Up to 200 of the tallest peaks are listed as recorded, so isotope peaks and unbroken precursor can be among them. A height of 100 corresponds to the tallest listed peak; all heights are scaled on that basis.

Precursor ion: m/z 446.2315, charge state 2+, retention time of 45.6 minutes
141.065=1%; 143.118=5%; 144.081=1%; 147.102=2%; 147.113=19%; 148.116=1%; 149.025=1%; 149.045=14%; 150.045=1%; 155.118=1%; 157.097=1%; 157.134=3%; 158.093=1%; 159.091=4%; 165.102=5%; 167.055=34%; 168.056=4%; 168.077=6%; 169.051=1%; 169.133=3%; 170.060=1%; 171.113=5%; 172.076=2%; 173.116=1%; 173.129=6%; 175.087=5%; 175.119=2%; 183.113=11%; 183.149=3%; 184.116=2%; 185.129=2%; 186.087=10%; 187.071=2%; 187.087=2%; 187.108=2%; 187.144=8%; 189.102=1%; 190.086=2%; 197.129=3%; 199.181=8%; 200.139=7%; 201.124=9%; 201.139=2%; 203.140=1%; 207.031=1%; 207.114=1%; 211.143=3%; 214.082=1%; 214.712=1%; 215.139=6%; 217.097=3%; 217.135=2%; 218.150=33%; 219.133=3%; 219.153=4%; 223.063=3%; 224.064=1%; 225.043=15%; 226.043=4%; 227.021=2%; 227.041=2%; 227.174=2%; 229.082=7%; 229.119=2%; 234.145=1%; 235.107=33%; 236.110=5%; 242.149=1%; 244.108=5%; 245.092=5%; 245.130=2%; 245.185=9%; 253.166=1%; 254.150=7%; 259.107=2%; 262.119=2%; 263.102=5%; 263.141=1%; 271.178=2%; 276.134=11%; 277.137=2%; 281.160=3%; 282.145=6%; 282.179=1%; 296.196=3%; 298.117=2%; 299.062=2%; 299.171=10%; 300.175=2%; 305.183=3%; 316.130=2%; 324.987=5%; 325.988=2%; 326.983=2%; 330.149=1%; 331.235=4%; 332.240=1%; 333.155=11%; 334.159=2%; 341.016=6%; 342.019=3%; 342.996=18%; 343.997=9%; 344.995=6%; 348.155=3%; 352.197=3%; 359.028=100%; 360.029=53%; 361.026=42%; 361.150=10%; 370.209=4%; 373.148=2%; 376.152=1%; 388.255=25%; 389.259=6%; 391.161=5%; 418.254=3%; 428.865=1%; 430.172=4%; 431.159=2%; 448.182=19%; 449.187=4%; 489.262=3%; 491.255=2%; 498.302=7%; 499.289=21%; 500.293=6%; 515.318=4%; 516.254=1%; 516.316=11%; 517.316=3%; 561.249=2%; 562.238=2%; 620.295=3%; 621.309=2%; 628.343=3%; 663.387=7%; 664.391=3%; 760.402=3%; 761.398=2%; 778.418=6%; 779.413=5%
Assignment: [+42.0106]-ADFQGIAK - confident
PTMs: acetylation on the N-terminus | Molecular formula: C40H62N10O13 | Theoretical neutral mass: 890.4498 Da | Backbone bonds with an ion: 7 of 7 | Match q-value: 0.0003 | Protein's organism: Madurella mycetomatis | Stretches of unproven order: none
Identified fragments:
- 147.113: y1
- 148.116: y1 isotope
- 200.139: y2-H2O
- 201.124: y2-NH3
- 218.150: y2
- 219.153: y2 isotope
- 229.082: b2
- 242.149: internal GIA
- 299.171: internal QGI
- 300.175: internal QGI isotope
- 331.235: y3
- 332.240: y3 isotope
- 333.155: internal FQG
- 334.159: internal FQG isotope
- 348.155: a3
- 370.209: internal QGIA
- 376.152: b3
- 388.255: y4
- 389.259: y4 isotope
- 391.161: internal DFQ
- 448.182: internal DFQG
- 449.187: internal DFQG isotope
- 499.289: y5-NH3
- 500.293: y5-NH3 isotope
- 516.316: y5
- 517.316: y5 isotope
- 663.387: y6
- 664.391: y6 isotope
- 760.402: y7-H2O
- 778.418: y7

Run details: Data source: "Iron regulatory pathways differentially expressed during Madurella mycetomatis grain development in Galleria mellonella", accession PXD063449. The material is from Madurella mycetomatis. Experimental condition: strain: MM55; material: mycelia; treatment: iron limitation; time: 7 days; medium: iron-deplete yeast nitrogen base with glucose and glutamine, pH 6.5; extract: SDS lysate, FASP tryptic digest. The digestion used trypsin. Instrument = Q Exactive; fragmentation = HCD.